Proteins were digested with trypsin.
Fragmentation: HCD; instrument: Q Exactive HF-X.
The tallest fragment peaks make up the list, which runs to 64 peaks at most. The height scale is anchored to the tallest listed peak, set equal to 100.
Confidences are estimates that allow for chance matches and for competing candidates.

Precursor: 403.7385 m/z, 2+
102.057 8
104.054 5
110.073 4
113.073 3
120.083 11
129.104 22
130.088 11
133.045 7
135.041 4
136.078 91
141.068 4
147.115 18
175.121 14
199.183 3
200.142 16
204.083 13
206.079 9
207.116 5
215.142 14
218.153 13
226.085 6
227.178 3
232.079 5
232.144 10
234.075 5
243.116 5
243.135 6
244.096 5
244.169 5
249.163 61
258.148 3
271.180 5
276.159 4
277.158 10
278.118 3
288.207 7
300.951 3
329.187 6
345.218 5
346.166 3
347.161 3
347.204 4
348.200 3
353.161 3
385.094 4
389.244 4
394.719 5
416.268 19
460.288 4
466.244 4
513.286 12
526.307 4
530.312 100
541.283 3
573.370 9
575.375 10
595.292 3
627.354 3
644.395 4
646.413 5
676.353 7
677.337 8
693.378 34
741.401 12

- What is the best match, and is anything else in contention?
  LYNGALR (good)

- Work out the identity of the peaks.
  530.31: y5, 136.08: immonium Y, 249.16: a2, 693.38: y6, 416.27: y4, 175.12: y1, 513.29: y5-17, 277.16: b2, 288.21: y2, 676.35: y6-17, 271.18: y2-17, 278.12: YN internal

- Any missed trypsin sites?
  None were missed.

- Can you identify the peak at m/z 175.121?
  The ion y1 accounts for m/z 175.121: the last residue (R), charge 1+.